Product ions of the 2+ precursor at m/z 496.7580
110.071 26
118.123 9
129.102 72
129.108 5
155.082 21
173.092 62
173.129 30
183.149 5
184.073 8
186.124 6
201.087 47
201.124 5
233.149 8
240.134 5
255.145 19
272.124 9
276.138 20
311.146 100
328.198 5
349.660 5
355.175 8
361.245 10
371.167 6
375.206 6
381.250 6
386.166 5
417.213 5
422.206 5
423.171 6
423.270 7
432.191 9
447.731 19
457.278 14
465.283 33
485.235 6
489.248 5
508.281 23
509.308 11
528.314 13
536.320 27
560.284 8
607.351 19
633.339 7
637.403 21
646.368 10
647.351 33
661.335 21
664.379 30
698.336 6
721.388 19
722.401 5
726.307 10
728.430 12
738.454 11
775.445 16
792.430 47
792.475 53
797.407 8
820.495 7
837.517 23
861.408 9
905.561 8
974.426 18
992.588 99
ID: AEANVM[Oxidation]KTL - 99%
Molecular formula: C41H73N11O15S; Calculated monoisotopic mass: 991.5008 Da; Error: +0.6 ppm; Intensity explained: 26%; Protein: Tyrosine-protein kinase HCK (HCK, P08631); Position in protein: 304-312; Protein's organism: Homo sapiens; Measured neutral mass: 991.501 Da; Order not shown by the fragments: A1-E2
Assignments: 233.149: y2, 361.245: y3, 508.281: y4, 607.351: y5, 721.388: y6, 792.430: y7, 201.087: b2, 272.124: b3, 386.166: b4, 485.235: b5, 861.408: b8, 728.430: y7-CH4SO, 422.206: b8-H2O 2+, 173.092: a2, 375.206: int. VM[Oxidation]K, 432.191: int. ANVM[Oxidation], 489.248: int. NVM[Oxidation]K
Probable second peptide in the scan: SLKQAPLVH (2+), giving 201.124: b2, 255.145: y2, 457.278: b4, 465.283: y4, 528.314: b5, 536.320: y5, 664.379: y6, 738.454: b7, 792.475: y7, 837.517: b8, 905.561: y8

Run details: The analysed material came from Homo sapiens. Experimental condition: material: primary tumor tissue (sigmoid colon); clinical group: colon adenocarcinoma; extract: HLA class I peptides (W6/32 immunoprecipitation). There was no protease digestion in this experiment. What were the spectra measured on? Orbitrap Ascend.